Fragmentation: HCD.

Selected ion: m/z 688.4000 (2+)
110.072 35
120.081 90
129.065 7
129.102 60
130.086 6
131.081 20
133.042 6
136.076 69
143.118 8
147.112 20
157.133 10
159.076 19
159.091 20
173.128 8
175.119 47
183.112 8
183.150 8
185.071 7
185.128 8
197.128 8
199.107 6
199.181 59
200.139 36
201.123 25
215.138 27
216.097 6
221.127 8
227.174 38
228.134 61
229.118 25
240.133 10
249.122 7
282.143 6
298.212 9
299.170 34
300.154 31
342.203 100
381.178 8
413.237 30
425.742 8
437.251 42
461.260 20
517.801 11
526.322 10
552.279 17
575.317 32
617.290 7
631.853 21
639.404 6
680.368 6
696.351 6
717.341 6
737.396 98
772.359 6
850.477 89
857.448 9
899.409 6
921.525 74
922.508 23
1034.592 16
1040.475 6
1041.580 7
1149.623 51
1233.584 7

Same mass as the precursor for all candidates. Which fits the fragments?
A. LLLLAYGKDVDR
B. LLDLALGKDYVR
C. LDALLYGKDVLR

Answer B: LLDLALGKDYVR. Matched b and y fragment ions: 5 for A, 18 for B and 8 for C.

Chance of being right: 0.99
Matched peaks:
- 136.08: Imm-Y
- 157.13: int(LA-CO)
- 175.12: y1
- 185.13: int(LA)
- 199.18: a2
- 201.12: int(LD-CO)
- 227.17: b2
- 229.12: int(LD)
- 298.21: int(LAL)
- 300.15: int(DLA)
- 342.20: b3
- 413.24: int(LDLA)
- 425.74: y7(2+)
- 437.25: y3
- 461.26: y8(2+)
- 517.80: y9(2+)
- 526.32: b5
- 552.28: y4
- 575.32: y10(2+)
- 631.85: y11(2+)
- 639.40: b6
- 680.37: y5
- 737.40: y6
- 850.48: y7
- 921.53: y8
- 922.51: b9-NH3
- 1034.59: y9
- 1149.62: y10